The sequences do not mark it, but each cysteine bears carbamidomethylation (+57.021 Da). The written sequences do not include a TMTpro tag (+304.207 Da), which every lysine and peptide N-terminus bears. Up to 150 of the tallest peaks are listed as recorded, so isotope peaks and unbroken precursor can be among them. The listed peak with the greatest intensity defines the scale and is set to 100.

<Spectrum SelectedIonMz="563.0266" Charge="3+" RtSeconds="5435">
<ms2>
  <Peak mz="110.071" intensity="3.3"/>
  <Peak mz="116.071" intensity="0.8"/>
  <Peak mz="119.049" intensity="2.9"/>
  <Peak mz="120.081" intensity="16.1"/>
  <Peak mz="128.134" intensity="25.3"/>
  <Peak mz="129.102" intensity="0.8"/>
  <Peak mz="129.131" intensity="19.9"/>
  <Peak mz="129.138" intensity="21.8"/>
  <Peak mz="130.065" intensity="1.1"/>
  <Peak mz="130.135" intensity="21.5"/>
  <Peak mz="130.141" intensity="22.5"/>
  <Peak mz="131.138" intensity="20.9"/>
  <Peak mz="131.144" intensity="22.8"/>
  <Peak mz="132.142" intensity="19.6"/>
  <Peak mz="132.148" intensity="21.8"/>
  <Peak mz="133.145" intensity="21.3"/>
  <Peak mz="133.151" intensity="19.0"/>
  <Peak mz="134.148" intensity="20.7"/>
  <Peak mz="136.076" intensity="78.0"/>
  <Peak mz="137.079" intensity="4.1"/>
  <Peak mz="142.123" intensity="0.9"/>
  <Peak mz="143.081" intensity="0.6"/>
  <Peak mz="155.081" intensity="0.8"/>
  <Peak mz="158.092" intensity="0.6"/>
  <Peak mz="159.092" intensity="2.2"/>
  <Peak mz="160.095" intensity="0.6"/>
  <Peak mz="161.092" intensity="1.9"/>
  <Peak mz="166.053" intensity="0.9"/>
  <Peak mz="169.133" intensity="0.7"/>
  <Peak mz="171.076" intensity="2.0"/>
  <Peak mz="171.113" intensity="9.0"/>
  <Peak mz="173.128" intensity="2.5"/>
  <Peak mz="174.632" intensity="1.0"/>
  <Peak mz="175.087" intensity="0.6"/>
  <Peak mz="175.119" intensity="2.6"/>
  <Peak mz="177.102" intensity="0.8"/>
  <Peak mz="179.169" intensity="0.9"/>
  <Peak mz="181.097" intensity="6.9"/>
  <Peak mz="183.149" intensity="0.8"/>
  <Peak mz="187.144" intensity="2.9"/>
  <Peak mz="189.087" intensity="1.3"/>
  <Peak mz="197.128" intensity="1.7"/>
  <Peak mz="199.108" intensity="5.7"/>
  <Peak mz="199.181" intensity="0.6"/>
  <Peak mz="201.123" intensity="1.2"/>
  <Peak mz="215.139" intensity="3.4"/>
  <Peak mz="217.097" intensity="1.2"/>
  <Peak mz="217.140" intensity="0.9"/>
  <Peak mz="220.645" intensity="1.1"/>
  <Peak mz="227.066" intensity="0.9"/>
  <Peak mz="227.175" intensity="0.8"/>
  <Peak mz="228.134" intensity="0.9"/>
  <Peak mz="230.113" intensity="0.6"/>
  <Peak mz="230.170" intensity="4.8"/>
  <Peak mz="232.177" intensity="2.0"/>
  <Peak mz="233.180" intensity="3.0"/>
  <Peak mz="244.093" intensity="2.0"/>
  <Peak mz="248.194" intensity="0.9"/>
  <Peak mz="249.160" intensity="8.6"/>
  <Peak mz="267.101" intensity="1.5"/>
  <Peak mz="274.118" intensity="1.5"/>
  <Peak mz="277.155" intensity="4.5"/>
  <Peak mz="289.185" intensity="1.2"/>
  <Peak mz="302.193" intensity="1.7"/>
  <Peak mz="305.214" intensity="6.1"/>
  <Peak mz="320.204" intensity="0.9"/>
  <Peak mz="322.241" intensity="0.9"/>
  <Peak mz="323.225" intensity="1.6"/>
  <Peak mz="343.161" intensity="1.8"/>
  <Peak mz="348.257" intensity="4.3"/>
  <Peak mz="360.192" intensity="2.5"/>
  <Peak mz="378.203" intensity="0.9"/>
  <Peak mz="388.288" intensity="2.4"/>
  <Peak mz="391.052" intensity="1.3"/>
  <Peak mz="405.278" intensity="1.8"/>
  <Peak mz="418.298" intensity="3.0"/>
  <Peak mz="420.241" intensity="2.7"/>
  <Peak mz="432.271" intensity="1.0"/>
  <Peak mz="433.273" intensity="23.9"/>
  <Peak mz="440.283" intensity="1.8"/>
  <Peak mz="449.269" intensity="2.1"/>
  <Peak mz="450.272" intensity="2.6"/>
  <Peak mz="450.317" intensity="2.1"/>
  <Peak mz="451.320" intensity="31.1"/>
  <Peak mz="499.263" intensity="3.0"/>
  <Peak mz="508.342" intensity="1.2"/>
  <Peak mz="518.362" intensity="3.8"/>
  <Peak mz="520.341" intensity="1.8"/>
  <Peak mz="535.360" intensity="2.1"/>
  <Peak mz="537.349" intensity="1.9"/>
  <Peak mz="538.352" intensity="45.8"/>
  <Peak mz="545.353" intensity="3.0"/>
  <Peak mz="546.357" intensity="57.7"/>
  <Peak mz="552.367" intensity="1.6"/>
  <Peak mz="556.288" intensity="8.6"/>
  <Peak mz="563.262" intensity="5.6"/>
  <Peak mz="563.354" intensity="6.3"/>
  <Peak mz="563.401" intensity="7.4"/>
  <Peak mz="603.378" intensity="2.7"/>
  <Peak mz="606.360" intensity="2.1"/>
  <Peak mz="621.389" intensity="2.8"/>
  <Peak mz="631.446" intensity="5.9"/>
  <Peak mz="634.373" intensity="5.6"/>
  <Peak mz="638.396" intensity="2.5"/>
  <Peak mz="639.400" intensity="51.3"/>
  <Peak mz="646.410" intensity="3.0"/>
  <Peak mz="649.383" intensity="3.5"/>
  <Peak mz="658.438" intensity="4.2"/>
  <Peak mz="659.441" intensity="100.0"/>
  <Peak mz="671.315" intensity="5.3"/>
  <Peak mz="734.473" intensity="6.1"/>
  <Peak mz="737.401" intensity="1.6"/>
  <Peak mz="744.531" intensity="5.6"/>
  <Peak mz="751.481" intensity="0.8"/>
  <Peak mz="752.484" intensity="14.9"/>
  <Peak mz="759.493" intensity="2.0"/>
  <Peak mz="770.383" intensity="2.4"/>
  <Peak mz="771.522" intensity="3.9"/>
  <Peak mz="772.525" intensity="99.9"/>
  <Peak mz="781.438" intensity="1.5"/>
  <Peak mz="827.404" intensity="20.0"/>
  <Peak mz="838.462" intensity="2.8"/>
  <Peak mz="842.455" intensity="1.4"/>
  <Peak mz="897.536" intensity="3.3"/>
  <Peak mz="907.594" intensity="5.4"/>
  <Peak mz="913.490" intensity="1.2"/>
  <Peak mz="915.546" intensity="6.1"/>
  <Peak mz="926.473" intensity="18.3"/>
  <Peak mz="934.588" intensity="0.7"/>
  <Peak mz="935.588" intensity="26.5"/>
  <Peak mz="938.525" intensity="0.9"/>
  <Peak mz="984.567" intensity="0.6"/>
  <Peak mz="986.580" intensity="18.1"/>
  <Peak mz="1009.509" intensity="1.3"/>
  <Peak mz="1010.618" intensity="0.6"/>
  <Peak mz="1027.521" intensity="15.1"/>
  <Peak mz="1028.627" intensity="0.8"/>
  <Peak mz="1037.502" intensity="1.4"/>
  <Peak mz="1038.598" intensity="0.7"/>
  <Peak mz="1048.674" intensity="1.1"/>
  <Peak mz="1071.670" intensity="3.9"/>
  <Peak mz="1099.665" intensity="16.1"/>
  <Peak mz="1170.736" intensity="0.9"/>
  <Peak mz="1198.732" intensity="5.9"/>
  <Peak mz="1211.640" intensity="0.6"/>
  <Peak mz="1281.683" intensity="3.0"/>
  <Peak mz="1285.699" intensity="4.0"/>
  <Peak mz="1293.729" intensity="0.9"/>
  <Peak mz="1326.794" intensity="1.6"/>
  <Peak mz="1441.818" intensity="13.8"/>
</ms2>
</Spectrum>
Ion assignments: 128.13 reporter, 129.13 reporter, 129.14 reporter, 130.14 reporter, 130.14 reporter, 131.14 reporter, 131.14 reporter, 132.14 reporter, 132.15 reporter, 133.15 reporter, 133.15 reporter, 134.15 reporter, 136.08 Imm-Y, 137.08 Imm-Y 13C, 161.09 int. TS-CO, 171.08 int. TS-H2O, 187.14 int. LT-CO, 189.09 int. TS, 197.13 int. LT-H2O, 199.18 int. LL-CO, 215.14 int. LT, 227.18 int. LL, 249.16 int. LY-CO, 277.16 int. LY, 305.21 tag ion, 320.20 y3++, 360.19 int. YLT-H2O, 378.20 int. YLT, 405.28 a1, 433.27 b1, 449.27 y5-H2O++, 451.32 y1, 518.36 a2, 520.34 y2-H2O, 538.35 y2, 546.36 b2, 621.39 y3-H2O, 631.45 a3, 639.40 y3, 659.44 b3, 734.47 y4-H2O, 744.53 a4, 752.48 y4, 772.53 b4, 897.54 y5-H2O, 907.59 a5, 915.55 y5, 935.59 b5, 1010.62 y6-H2O, 1028.63 y6, 1048.67 b6
Proposed sequence: QLLLYLTSK
Estimated probability: 99%
Other contenders: none in contention
Mods: only the fixed ones; Molecular formula: C67[13C]14H137N13[15N]4O20; Precursor mass error: +0.2 ppm; Intensity explained: 73%; Backbone bonds with an ion: 8 of 8; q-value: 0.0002; Protein: E3 ubiquitin-protein ligase TRIP12 (Trip12, F1LP64); Position in protein: 1199-1207; Protein's organism: Rattus norvegicus; Observed mass: 1686.058 Da; Order not shown by the fragments: none

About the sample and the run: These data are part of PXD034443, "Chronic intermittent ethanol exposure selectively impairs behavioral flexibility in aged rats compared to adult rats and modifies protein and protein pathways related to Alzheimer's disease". The sample originates from Rattus norvegicus. Recorded for this sample: material: hippocampus; time: aged (70 weeks old at start); tmt mix: ethanol gavage and water gavage rats; fraction: 6. The protease used was trypsin. The mass spectrometer was Q Exactive HF.